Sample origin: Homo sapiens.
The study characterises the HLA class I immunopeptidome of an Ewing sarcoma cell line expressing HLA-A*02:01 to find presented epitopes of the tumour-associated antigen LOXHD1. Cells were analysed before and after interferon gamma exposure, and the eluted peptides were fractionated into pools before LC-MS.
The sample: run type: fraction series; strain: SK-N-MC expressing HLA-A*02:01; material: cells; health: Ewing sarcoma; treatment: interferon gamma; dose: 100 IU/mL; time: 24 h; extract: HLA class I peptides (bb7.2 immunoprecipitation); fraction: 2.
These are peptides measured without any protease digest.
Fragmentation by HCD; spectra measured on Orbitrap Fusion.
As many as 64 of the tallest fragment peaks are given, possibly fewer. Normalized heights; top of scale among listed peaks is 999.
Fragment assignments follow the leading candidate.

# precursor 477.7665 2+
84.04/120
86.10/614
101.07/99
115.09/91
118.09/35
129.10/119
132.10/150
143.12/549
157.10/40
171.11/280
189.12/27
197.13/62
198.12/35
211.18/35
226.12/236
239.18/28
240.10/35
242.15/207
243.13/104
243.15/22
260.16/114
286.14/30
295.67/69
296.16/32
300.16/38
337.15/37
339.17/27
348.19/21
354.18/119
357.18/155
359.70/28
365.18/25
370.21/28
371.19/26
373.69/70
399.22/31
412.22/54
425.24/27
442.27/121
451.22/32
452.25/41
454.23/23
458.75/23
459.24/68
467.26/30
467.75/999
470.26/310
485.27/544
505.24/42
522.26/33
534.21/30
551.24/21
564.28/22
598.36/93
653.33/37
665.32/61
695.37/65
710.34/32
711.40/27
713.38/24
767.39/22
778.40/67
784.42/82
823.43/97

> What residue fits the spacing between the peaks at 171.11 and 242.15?
Observed difference: 71.04. Matching residue: alanine (A). Residue mass: 71.04.

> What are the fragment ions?
m/z 132.10: y1 +L
m/z 260.16: y2 +Q
m/z 485.27: y4 +PQ
m/z 598.36: y5 +L
m/z 713.38: y6 +D
m/z 784.42: y7 +A
m/z 171.11: b2 +GL
m/z 242.15: b3 +A
m/z 357.18: b4 +D
m/z 470.26: b5 +L
m/z 695.37: b7 +PQ
m/z 823.43: b8 +Q
m/z 243.13: y2-NH3
m/z 370.21: y3-H2O
m/z 371.19: y3-NH3
m/z 467.26: y4-H2O
m/z 767.39: y7-NH3
m/z 339.17: b4-H2O
m/z 452.25: b5-H2O
m/z 143.12: a2
m/z 442.27: a5
m/z 198.12: internal PQ-CO
m/z 226.12: internal PQ
m/z 300.16: internal LAD
m/z 354.18: internal PQQ
m/z 454.23: internal DLPQ
m/z 84.04: immonium Q-NH3
m/z 86.10: immonium L/I
m/z 101.07: immonium Q

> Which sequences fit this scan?
GLADLPQQL, 0.99